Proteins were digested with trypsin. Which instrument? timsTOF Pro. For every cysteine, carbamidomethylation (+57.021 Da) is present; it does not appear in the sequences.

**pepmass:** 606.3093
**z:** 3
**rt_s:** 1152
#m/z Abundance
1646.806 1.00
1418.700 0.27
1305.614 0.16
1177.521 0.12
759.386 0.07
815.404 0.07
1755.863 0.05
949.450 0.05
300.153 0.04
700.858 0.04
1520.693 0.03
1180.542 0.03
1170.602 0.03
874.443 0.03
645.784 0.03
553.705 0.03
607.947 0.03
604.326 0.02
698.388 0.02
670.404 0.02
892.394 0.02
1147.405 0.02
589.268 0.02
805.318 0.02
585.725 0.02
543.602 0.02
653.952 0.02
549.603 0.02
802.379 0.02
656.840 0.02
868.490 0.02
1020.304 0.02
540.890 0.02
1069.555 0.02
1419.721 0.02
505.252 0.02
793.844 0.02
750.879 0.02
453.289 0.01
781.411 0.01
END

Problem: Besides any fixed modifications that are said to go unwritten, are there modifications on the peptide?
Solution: No, none to report.

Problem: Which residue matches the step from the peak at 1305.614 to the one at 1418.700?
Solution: Gap 113.086: leucine or isoleucine (L/I), residue mass 113.084.

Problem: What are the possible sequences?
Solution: AVEVLKPMGCQVEQTK
Estimated confidence: firm
Other possibilities: nothing close

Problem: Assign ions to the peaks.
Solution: y14+ at 1646.81, y12+ at 1418.70, y11+ at 1305.61, y10+ at 1177.52, y13++ at 759.39, y14-NH3++ at 815.40, b3+ at 300.15, y12-H2O++ at 700.86, y5+ at 604.33, y10++ at 589.27, b12++ at 656.84, b8+ at 868.49, y4+ at 505.25, y13-NH3++ at 750.88

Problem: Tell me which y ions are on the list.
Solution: y4, y5, y10, y11, y12, y13 and y14.

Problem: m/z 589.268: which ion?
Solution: m/z 589.268: y10++, the last 10 residues (PMGCQVEQTK), charge 2+.

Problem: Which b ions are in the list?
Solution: b3, b8 and b12.

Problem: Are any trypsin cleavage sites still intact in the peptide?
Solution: None were missed.